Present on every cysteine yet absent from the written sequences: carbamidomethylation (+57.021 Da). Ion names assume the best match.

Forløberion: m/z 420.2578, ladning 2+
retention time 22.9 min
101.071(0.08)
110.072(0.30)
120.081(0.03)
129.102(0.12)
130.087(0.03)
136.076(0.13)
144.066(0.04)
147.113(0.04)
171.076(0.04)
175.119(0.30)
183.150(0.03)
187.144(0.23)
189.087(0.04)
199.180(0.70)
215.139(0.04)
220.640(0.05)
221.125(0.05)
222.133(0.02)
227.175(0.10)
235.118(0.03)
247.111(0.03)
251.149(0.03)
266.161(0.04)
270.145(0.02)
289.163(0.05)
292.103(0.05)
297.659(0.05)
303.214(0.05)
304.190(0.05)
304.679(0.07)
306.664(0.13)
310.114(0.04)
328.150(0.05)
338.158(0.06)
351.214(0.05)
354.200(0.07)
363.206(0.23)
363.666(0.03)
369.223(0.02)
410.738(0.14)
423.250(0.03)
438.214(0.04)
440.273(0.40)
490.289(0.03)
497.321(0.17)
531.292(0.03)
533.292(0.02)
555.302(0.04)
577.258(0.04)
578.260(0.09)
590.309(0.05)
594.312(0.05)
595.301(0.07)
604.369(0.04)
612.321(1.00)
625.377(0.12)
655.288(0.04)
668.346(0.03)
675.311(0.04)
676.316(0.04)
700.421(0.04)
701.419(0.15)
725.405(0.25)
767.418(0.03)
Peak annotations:
- 147.113: y1
- 303.214: y2
- 497.321: y4
- 625.377: y5
- 215.139: b2
- 129.102: y1-18
- 130.087: y1-17
- 304.679: y5-17^2
- 187.144: a2
- 101.071: imm. Q
Match: TIQPPRK (confidence 0.90)
PTMs: none | Formula: C37H66N12O10 | Theoretical neutral mass: 838.5025 Da | Share of listed intensity explained: 14% | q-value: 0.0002 | Protein match: Leukocyte surface antigen CD47 (Cd47, A0A2R8W6P0) | Location: 317-323 | Species: Mus musculus | Precursor neutral mass: 838.501 Da | Order not shown by the fragments: T1-I2

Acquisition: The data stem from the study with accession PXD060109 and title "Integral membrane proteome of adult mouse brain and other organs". Biological source: Mus musculus. Sample conditions: genotype: wild type; material: intestine; extract: integral membrane fraction (carbonate-extracted); time: adult. Digestion: trypsin.